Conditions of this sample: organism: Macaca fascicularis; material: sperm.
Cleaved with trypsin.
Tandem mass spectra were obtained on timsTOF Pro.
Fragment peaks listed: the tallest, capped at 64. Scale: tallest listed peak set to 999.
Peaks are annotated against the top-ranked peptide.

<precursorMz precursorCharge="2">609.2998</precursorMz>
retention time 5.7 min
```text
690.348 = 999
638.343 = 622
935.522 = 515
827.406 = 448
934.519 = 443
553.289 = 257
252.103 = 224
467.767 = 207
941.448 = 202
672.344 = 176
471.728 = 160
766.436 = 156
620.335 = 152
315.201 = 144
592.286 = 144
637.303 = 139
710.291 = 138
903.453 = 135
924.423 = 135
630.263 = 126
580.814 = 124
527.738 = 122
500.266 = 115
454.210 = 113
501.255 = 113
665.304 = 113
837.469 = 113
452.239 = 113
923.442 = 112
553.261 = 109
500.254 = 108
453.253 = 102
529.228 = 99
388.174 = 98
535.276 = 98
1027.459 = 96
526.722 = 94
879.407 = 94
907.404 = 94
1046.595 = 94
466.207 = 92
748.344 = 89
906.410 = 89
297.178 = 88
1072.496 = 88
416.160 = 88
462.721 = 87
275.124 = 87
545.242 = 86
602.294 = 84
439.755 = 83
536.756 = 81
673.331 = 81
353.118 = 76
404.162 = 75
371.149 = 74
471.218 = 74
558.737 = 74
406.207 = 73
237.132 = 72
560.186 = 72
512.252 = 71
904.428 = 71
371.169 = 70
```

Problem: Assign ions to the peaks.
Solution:
ion	m/z
y4	452.239
b8-NH3^2	454.210
b8^2	462.721
y8^2	471.218
b9-NH3^2	527.738
y5-H2O	535.276
y5	553.289
b5	665.304
y6-H2O	672.344
y6-NH3	673.331
y6	690.348
b6-H2O	748.344
y7	827.406
b8-H2O	906.410
b8-NH3	907.404
y8-H2O	923.442
b8	924.423
y8	941.448

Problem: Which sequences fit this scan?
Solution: LYNHHTGTFK (99%)

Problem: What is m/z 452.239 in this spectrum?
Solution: At m/z 452.239: y4, corresponding to the last 4 residues (GTFK), charge 1+.